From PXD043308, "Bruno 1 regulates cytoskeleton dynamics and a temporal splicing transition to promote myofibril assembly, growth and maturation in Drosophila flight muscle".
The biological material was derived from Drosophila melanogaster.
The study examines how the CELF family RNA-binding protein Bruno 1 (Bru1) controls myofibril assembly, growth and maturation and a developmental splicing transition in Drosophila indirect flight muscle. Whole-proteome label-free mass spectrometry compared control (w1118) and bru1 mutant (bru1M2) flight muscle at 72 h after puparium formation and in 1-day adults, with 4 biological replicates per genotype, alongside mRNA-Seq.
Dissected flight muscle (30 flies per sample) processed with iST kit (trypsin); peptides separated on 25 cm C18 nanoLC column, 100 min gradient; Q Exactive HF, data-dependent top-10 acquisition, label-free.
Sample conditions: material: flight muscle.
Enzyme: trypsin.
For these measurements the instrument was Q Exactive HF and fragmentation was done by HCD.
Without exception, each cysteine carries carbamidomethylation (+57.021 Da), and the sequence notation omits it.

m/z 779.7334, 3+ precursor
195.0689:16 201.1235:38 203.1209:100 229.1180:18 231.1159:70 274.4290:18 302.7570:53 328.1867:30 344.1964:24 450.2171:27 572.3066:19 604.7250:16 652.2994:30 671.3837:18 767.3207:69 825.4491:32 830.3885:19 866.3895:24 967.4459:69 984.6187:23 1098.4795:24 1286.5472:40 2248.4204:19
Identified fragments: 203.1209 a2, 231.1159 b2, 767.3207 y7, 967.4459 y9, 1286.5472 y12, 201.1235 internal IS, 825.4491 b8, 328.1867 internal LVD, 652.2994 y6, 450.2171 y4, 1098.4795 y10, 866.3895 y8, 344.1964 b3, 671.3837 b6, 229.1180 internal DL
Candidates:
#1 MVLVDLPGIISTMTVDMASDTK (prob. 0.99)
Modifications: none | Elemental formula: C100H173N23O34S3 | Monoisotopic mass: 2336.1677 Da | Error: +4.5 ppm | Bonds covered: 11 of 21 | Neutral mass: 2336.178 Da | Order not shown by the fragments: M1-V2, V4-L6, P7-G8, S11-T12, M17-A18, S19-K22